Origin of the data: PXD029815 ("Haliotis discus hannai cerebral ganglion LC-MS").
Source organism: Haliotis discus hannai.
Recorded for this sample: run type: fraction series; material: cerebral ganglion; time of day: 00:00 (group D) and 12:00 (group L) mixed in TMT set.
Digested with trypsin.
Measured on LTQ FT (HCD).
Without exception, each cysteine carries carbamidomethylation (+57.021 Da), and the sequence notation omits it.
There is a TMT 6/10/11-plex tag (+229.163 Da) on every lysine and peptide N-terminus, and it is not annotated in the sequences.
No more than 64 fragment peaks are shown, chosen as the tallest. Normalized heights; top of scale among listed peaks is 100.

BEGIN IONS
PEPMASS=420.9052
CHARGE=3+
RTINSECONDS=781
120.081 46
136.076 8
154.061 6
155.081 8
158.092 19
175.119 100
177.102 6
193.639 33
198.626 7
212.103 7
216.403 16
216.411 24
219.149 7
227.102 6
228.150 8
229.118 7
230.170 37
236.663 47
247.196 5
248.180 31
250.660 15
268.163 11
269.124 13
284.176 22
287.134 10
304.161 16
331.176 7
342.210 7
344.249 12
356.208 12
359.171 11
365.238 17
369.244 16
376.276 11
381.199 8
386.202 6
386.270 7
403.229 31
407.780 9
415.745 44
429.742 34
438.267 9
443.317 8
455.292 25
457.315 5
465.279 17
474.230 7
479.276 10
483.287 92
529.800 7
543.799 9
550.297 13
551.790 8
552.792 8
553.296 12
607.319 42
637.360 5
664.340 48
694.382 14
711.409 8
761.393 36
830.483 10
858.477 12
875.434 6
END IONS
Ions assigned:
- 175.119: y(1)
- 304.161: y(2)
- 403.229: y(3)
- 550.297: y(4)
- 607.319: y(5)
- 664.340: y(6)
- 761.393: y(7)
- 381.199: y(7)++
- 875.434: y(8)
- 386.270: b(1)
- 193.639: b(1)++
- 250.660: b(2)++
- 711.409: b(5)
- 356.208: b(5)++
- 858.477: b(6)
- 429.742: b(6)++
- 479.276: b(7)++
- 543.799: b(8)++
- 158.092: y(1)-NH3
- 287.134: y(2)-NH3
- 386.202: y(3)-NH3
- 483.287: b(2)-NH3
- 637.360: b(4)-NH3
- 694.382: b(5)-NH3
- 830.483: a(6)
- 155.081: internal PG
- 212.103: internal NP
- 229.118: internal VE
- 269.124: internal NPG
- 359.171: internal PGGF
- 120.081: imm(F)
- 230.170: cleaved tag
Best hit: RNPGGFVER
P(correct): 99%
Monoisotopic mass: 1259.6938 Da
Precursor error: +0.0 ppm
Order not fixed by the main ion series: none